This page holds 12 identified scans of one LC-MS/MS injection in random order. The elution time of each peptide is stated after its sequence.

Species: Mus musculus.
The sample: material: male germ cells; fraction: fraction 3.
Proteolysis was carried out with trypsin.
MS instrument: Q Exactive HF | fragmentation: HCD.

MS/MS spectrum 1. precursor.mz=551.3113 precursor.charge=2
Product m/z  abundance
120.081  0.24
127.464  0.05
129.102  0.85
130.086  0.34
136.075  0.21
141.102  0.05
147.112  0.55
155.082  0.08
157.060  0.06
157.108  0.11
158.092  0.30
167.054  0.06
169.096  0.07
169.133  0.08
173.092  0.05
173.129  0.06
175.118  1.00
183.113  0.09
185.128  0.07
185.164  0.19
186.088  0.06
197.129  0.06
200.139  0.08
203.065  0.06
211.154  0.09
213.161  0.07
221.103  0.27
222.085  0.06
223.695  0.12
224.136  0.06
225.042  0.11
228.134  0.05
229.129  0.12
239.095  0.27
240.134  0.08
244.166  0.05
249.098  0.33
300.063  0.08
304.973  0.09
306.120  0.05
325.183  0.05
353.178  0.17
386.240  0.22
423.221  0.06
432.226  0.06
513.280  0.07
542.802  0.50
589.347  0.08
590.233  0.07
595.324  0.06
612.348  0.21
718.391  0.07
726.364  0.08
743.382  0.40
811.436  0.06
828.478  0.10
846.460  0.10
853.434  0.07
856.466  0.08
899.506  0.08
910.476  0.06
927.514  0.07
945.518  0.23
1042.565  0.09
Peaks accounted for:
* 175.12 = y1 +R
* 589.35 = y5
* 718.39 = y6 +E
* 846.46 = y7 +Q
* 945.52 = y8 +V
* 513.28 = b4
* 612.35 = b5 +V
* 743.38 = b6 +M
* 856.47 = b7 +I
* 927.51 = b8 +A
* 157.11 = y1-H2O
* 158.09 = y1-NH3
* 229.13 = y2-NH3
* 595.32 = b5-NH3
* 726.36 = b6-NH3
* 910.48 = b8-NH3
* 828.48 = a7
* 542.80 = p-NH3^2+
Possible peptides:
- RVQEVMIAR | 99%
Elution time: 26.9 minutes

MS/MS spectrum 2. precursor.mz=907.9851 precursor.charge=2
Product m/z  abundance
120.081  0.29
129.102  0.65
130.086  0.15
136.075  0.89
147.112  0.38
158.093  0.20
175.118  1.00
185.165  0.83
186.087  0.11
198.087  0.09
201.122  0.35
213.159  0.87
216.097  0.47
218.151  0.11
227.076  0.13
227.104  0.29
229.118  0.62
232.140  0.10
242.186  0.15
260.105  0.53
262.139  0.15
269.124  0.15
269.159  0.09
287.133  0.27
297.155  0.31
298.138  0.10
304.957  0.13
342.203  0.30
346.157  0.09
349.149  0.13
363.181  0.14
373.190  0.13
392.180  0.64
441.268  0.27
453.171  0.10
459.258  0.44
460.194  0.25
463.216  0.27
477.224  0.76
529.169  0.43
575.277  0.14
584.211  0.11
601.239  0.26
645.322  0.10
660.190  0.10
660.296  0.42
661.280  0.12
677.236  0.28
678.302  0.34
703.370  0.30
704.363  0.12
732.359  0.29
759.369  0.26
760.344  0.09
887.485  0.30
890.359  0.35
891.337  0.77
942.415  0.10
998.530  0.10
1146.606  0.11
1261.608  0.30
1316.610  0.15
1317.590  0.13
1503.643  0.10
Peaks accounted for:
* 147.11 = y1 +K
* 218.15 = y2 +A
* 575.28 = y5 +DNQ
* 703.37 = y6 +K
* 887.49 = y8 +AI
* 1146.61 = y10 +MQ
* 1261.61 = y11 +D
* 213.16 = b2 +VL
* 441.27 = b4 +LD
* 129.10 = y1-H2O
* 130.09 = y1-NH3
* 201.12 = y2-NH3
* 998.53 = y9-NH3
* 185.17 = a2
* 342.20 = LLD internal
Possible peptides:
- VLLDLDMQAIKDNQAK | 99%
Elution time: 65.3 minutes

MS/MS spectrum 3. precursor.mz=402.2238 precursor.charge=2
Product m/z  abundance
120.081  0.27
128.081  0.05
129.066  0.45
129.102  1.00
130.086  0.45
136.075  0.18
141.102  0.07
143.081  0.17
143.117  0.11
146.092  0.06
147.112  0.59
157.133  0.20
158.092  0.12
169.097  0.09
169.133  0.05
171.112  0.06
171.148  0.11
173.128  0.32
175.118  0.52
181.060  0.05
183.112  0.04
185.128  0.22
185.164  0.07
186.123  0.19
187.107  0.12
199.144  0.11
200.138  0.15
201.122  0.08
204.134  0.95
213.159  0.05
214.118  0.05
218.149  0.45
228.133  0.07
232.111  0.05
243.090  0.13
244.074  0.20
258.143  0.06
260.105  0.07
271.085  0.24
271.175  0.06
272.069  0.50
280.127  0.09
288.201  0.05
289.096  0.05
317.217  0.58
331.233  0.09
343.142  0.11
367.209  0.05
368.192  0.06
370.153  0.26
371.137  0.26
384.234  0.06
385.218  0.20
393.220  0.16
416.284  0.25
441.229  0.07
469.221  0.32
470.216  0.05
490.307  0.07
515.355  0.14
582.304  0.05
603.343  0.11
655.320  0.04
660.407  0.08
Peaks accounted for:
* 147.11 = y1 +K
* 204.13 = y2 +G
* 317.22 = y3 +L
* 416.28 = y4 +V
* 515.36 = y5 +V
* 289.10 = b2 +QC[Carbamidomethyl]
* 129.10 = y1-H2O
* 130.09 = y1-NH3
* 186.12 = y2-H2O
* 187.11 = y2-NH3
* 271.09 = b2-H2O
* 272.07 = b2-NH3
* 370.15 = b3-H2O
* 371.14 = b3-NH3
* 469.22 = b4-H2O
* 582.30 = b5-H2O
* 393.22 = p-H2O^2+
* 143.12 = LG-CO internal
* 171.11 = LG internal
* 171.15 = VV-CO internal
* 185.16 = VL-CO internal
* 199.14 = VV internal
* 213.16 = VL internal
* 232.11 = C[Carbamidomethyl]V-CO internal
* 260.11 = C[Carbamidomethyl]V internal
Possible peptides:
- QC[Carbamidomethyl]VVLGK | 98%
Elution time: 23.1 minutes

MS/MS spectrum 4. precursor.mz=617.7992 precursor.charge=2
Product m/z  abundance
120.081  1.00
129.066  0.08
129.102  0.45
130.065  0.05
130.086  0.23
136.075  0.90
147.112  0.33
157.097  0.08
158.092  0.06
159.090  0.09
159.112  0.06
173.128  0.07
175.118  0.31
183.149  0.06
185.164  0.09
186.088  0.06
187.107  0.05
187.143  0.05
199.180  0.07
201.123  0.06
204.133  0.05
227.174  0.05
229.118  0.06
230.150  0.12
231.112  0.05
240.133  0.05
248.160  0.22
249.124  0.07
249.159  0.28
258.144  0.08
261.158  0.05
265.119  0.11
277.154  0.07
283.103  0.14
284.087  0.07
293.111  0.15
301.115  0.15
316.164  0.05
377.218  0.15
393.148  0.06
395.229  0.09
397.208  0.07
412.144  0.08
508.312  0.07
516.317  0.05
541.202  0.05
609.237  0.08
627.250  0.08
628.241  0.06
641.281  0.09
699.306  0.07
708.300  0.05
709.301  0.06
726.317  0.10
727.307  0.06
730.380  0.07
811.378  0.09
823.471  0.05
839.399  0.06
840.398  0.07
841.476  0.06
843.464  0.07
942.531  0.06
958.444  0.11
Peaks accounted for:
* 147.11 = y1 +K
* 397.21 = y3 +YS
* 641.28 = y5 +DE
* 811.38 = y7 +GL
* 958.44 = y8 +F
* 277.15 = b2 +LY
* 129.10 = y1-H2O
* 130.09 = y1-NH3
* 249.16 = a2
* 201.12 = LD-CO internal
* 229.12 = LD internal
* 265.12 = EY-CO internal
* 293.11 = EY internal
* 120.08 = imm F
* 136.08 = imm Y
Possible peptides:
- LYFGLDEYSK | 99%
Elution time: 67.0 minutes

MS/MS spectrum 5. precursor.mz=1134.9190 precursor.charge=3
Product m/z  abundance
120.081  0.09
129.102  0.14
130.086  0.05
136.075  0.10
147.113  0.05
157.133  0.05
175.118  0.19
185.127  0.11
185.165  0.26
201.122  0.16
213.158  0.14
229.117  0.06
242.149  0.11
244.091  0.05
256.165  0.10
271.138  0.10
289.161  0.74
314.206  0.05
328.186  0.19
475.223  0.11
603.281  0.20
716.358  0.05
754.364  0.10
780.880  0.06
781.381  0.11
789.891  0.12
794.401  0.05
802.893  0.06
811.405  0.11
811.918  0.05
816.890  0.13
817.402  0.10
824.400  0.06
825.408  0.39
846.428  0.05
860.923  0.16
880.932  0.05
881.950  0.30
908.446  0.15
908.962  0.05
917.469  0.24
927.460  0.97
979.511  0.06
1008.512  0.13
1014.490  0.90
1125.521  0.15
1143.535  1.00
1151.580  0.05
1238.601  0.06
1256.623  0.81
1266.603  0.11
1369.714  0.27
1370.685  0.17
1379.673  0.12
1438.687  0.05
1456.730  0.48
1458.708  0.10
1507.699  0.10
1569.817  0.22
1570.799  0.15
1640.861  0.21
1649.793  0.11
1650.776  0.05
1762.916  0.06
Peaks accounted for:
* 175.12 = y1 +R
* 289.16 = y2 +N
* 475.22 = y4 +AD
* 603.28 = y5 +Q
* 716.36 = y6 +I
* 927.46 = y8 +PN
* 1014.49 = y9 +S
* 1143.54 = y10 +E
* 1256.62 = y11 +L
* 1369.71 = y12 +L
* 1456.73 = y13 +S
* 1569.82 = y14 +L
* 1640.86 = y15 +A
* 213.16 = b2 +VI
* 328.19 = b3 +D
* 794.40 = b7
* 908.45 = b8 +N
* 1151.58 = b10 +KD
* 1266.60 = b11 +D
* 1379.67 = b12 +L
* 754.36 = b13^2+ +Q
* 789.89 = b14^2+ +A
* 1649.79 = b15 +A
* 825.41 = b15^2+
* 1762.92 = b16 +I
* 881.95 = b16^2+
* 917.47 = b17^2+ +A
* 1125.52 = y10-H2O
* 1238.60 = y11-H2O
* 811.92 = y15-H2O^2+
* 780.88 = b14-H2O^2+
* 781.38 = b14-NH3^2+
* 816.89 = b15-NH3^2+
* 908.96 = b17-NH3^2+
* 1008.51 = b19-H2O^2+
* 185.17 = a2
* 157.13 = AI-CO internal
* 185.13 = AI internal
* 201.12 = LS internal
* 229.12 = ID internal
* 242.15 = LQ internal
* 256.17 = AAI internal
* 271.14 = QAA internal
* 314.21 = LSL internal
Possible peptides:
- VIDLTHDNKDDLQAAIALSLLESPNIQADNR | 99%
Elution time: 80.8 minutes

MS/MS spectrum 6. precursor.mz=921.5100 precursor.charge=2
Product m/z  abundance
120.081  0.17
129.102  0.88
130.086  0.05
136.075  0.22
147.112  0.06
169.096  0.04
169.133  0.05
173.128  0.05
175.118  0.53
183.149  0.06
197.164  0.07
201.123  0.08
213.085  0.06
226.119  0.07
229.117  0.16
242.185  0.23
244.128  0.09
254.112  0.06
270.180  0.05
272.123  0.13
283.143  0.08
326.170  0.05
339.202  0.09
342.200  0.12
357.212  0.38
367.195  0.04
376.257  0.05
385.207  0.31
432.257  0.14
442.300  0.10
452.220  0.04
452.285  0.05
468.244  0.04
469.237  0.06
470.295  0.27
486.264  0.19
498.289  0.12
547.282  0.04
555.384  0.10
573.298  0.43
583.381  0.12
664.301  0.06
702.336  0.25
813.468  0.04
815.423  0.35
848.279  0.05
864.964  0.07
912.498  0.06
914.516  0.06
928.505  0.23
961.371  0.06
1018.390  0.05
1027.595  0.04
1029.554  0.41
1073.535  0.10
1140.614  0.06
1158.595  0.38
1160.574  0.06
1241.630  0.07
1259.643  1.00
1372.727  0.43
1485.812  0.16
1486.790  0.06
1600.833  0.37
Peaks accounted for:
* 175.12 = y1 +R
* 486.26 = y4 +PVD
* 573.30 = y5 +S
* 702.34 = y6 +E
* 815.42 = y7 +L
* 928.51 = y8 +L
* 1029.55 = y9 +T
* 1158.60 = y10 +E
* 1259.64 = y11 +T
* 1372.73 = y12 +L
* 1485.81 = y13 +L
* 1600.83 = y14 +D
* 864.96 = y15^2+ +K
* 242.19 = b2 +LK
* 357.21 = b3 +D
* 470.30 = b4 +L
* 583.38 = b5 +L
* 813.47 = b7 +TE
* 914.52 = b8 +T
* 1027.60 = b9 +L
* 469.24 = y4-NH3
* 1241.63 = y11-H2O
* 339.20 = b3-H2O
* 452.29 = b4-H2O
* 442.30 = a4
* 555.38 = a5
* 912.50 = p-H2O^2+
* 201.12 = DL-CO internal
* 229.12 = DL internal
* 244.13 = KD internal
* 342.20 = DLL internal
Possible peptides:
- LKDLLTETLLESPVDR | 99%
Elution time: 76.5 minutes

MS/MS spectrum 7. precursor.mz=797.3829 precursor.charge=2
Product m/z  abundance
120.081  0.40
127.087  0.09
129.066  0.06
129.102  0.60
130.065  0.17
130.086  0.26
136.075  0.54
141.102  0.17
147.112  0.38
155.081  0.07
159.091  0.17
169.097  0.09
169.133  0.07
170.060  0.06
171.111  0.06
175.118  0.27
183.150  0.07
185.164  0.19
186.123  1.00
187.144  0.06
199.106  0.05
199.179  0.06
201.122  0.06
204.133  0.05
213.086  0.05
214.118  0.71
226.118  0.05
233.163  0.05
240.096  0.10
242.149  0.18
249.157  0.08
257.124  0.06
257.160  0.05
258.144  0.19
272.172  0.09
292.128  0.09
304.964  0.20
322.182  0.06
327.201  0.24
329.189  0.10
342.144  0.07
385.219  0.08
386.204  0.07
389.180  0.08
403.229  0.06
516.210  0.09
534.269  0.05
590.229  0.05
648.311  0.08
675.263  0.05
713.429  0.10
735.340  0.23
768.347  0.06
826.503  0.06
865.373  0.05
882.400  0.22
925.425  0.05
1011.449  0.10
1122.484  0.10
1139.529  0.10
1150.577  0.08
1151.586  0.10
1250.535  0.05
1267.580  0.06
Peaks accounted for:
* 147.11 = y1 +K
* 403.23 = y3 +QQ
* 534.27 = y4 +M
* 648.31 = y5 +N
* 735.34 = y6 +S
* 1011.45 = y8 +EF
* 1267.58 = y10 +QQ
* 214.12 = b2 +NV
* 327.20 = b3 +L
* 129.10 = y1-H2O
* 130.09 = y1-NH3
* 257.16 = y2-H2O
* 258.14 = y2-NH3
* 385.22 = y3-H2O
* 386.20 = y3-NH3
* 1122.48 = y9-NH3
* 1250.54 = y10-NH3
* 186.12 = a2
* 242.15 = LQ internal
* 257.12 = QQ internal
* 120.08 = imm F
Possible peptides:
- NVLQQEFSNMQQK | 99%
Elution time: 59.9 minutes

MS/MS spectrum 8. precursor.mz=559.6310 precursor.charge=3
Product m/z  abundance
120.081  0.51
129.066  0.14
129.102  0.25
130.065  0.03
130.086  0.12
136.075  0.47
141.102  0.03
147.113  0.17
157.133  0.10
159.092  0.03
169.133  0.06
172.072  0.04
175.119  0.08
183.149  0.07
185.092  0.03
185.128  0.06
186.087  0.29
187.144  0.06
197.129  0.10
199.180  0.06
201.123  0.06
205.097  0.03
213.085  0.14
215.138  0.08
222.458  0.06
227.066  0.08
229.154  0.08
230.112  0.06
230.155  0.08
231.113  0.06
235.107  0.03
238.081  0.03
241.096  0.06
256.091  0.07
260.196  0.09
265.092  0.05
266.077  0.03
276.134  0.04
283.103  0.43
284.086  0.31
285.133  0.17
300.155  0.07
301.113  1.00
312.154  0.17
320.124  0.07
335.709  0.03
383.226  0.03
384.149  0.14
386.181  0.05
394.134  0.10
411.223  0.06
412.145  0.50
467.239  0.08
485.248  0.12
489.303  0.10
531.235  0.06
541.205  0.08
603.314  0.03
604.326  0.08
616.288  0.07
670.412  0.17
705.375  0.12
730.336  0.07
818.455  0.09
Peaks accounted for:
* 147.11 = y1 +K
* 260.20 = y2 +I
* 489.30 = y4 +TQ
* 604.33 = y5 +D
* 705.38 = y6 +T
* 818.46 = y7 +L
* 185.13 = b2 +LA
* 300.16 = b3 +D
* 603.31 = b6 +FGV
* 129.10 = y1-H2O
* 130.09 = y1-NH3
* 157.13 = a2
* 120.08 = imm F
Possible peptides:
- LADFGVAGQLTDTQIK | 99%
Further peaks fit a co-eluting peptide: HFTVMNYDPDVVLK/3 at m/z 559.95, with b2 285.13, b3 386.18, b4 485.25, b5 616.29, y6 670.41, b6 730.34
Elution time: 66.6 minutes

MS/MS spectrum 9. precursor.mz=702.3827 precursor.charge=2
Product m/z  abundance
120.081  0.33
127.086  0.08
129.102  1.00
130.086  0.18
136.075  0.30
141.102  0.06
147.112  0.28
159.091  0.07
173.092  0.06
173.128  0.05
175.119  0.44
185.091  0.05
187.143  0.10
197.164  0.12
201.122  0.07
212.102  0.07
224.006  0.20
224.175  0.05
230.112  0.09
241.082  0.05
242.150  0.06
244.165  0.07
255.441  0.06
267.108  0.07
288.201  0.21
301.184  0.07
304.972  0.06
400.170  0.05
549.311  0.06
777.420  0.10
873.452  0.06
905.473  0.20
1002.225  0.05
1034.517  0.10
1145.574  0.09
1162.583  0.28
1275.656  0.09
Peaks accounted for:
* 175.12 = y1 +R
* 549.31 = y4 +INF
* 777.42 = y6 +DI
* 905.47 = y7 +Q
* 1034.52 = y8 +E
* 1162.58 = y9 +Q
* 1275.66 = y10 +I
* 224.18 = b2-H2O
* 120.08 = imm F
Possible peptides:
- KIQEQDIINFR | 99%
Elution time: 50.6 minutes

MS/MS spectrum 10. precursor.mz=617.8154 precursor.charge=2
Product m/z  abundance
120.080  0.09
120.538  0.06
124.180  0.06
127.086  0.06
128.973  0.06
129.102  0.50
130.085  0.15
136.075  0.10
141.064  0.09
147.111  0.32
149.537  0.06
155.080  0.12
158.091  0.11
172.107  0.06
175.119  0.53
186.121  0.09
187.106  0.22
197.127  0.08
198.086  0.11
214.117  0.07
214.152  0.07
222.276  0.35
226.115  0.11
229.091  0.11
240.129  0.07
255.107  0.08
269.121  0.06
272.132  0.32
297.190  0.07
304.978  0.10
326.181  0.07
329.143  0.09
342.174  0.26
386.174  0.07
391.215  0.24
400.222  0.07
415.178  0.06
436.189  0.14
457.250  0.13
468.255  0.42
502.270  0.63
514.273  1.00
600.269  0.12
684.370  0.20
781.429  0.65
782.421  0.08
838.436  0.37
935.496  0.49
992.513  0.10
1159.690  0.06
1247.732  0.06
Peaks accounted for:
* 175.12 = y1 +R
* 400.22 = y4 +PAG
* 457.25 = y5 +G
* 514.27 = y6 +G
* 684.37 = y8 +GI
* 781.43 = y9 +P
* 391.22 = y9^2+
* 838.44 = y10 +G
* 935.50 = y11 +P
* 468.26 = y11^2+
* 992.51 = y12 +G
* 436.19 = b7-H2O
* 158.09 = a3
* 127.09 = GP-CO internal
* 155.08 = GP internal
* 226.12 = GPA internal
* 269.12 = GGPG internal
Possible peptides:
- GGAGGPGPGIGGPAGR | 99%
Elution time: 25.6 minutes

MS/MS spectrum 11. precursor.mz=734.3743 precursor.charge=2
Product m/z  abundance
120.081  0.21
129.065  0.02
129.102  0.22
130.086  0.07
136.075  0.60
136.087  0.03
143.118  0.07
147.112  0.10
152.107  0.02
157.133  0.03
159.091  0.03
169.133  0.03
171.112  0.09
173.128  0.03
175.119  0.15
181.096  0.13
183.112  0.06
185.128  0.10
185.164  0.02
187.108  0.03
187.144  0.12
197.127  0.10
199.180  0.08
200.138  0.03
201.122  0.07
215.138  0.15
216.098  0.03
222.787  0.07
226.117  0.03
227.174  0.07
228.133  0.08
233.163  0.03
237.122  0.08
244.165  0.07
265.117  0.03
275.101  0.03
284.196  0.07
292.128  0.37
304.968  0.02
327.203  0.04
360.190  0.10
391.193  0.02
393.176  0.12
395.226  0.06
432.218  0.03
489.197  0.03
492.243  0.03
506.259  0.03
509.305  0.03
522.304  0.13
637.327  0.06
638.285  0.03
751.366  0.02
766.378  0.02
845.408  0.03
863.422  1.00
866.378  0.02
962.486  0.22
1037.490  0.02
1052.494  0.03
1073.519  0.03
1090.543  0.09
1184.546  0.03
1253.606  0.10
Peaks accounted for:
* 175.12 = y1 +R
* 522.30 = y4 +FIS
* 637.33 = y5 +D
* 766.38 = y6 +E
* 863.42 = y7 +P
* 432.22 = y7^2+
* 962.49 = y8 +V
* 1090.54 = y9 +Q
* 1253.61 = y10 +Y
* 215.14 = b2 +IT
* 506.26 = b4 +YQ
* 845.41 = y7-H2O
* 1073.52 = y9-NH3
* 197.13 = b2-H2O
* 360.19 = b3-H2O
* 187.14 = a2
* 173.13 = IS-CO internal
* 183.11 = IS-H2O internal
* 200.14 = QV-CO internal
* 201.12 = IS internal
* 228.13 = QV internal
* 237.12 = TY-CO internal
* 265.12 = TY internal
* 292.13 = YQ internal
* 391.19 = YQV internal
* 393.18 = TYQ internal
* 489.20 = PEDF internal
* 492.24 = TYQV internal
* 120.08 = imm F
* 136.08 = imm Y
Possible peptides:
- ITYQVPEDFISR | 99%
Elution time: 66.3 minutes

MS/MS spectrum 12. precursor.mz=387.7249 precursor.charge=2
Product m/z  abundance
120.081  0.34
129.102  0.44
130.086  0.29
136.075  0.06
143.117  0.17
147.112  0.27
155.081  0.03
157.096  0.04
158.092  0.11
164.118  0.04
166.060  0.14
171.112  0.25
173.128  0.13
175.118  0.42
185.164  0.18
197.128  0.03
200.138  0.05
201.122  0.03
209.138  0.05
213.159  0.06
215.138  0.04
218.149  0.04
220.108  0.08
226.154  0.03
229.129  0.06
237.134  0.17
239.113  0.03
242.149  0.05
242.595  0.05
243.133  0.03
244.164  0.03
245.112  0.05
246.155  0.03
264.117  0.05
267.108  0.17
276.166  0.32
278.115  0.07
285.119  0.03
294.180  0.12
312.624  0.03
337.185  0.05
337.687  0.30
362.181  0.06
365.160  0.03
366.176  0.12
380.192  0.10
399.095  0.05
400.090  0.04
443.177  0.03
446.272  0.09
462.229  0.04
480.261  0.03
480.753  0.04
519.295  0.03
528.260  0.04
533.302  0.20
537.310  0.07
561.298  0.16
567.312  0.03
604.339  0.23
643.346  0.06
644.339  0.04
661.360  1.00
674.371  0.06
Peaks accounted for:
* 175.12 = y1 +R
* 246.16 = y2 +A
* 446.27 = y4 +SI
* 533.30 = y5 +S
* 604.34 = y6 +A
* 661.36 = y7 +G
* 171.11 = b2 +IG
* 242.15 = b3 +A
* 158.09 = y1-NH3
* 229.13 = y2-NH3
* 643.35 = y7-H2O
* 644.34 = y7-NH3
* 143.12 = a2
Possible peptides:
- IGASSIAR | 99%
Elution time: 21.9 minutes